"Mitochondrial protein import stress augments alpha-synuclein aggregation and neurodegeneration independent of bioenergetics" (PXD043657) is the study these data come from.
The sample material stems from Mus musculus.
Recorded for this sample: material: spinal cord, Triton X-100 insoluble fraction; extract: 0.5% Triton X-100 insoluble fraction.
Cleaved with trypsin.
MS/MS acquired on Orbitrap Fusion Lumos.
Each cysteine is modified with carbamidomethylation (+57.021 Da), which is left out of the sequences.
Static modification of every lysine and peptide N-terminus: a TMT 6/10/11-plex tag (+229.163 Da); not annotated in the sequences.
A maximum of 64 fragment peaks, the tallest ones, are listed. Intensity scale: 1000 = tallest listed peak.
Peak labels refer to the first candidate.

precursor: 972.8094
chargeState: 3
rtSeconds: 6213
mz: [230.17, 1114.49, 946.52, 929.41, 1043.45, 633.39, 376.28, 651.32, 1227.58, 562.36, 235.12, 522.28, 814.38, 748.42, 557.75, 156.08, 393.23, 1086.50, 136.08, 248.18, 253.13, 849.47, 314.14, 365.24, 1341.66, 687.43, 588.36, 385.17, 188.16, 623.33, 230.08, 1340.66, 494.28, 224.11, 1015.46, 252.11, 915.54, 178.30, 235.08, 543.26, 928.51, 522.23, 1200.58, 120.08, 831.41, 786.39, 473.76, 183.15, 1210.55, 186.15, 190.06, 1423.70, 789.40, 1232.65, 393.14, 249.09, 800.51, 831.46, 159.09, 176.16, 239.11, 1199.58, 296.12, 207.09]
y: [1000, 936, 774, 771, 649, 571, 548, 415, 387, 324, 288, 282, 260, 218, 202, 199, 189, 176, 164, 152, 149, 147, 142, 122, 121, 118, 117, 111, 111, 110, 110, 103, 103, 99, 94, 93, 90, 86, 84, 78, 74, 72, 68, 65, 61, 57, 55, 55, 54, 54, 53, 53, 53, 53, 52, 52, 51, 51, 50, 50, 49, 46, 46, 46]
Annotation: y1 +K at 376.28 | y2 +W at 562.36 | y3 +A at 633.39 | y4 +D at 748.42 | y5 +T at 849.47 | y6 +P at 946.52 | y6(2+) at 473.76 | b1 +Y at 393.23 | b2 +E at 522.28 | b3 +E at 651.32 | b4 +Y at 814.38 | b5 +D at 929.41 | b6 +N at 1043.45 | b7 +A at 1114.49 | b8 +I at 1227.58 | b9 +I at 1340.66 | y5-H2O at 831.46 | y6-H2O at 928.51 | b8-NH3 at 1210.55 | b10-H2O at 1423.70 | a1 at 365.24 | a2 at 494.28 | a3 at 623.33 | a4 at 786.39 | a6 at 1015.46 | a7 at 1086.50 | a8 at 1199.58 | int. NH-CO at 224.11 | int. DN at 230.08 | int. HP at 235.12 | int. NH at 252.11 | int. PTD-H2O at 296.12 | int. PTD at 314.14 | int. PTDA at 385.17 | int. YDN at 393.14 | immonium Y at 136.08 | immonium W at 159.09 | intact tag at 230.17 | a8 13C at 1200.58 | b9 13C at 1341.66
Best hit: YEEYDNAIITMM[+15.9949]NHPTDAWK
Est. probability: 55%
Runners-up: YEEYDNAIITM[+15.9949]MNHPTDAWK 40%
Positional isomers that this scan does not fully resolve.
Observed mass: 2915.406 Da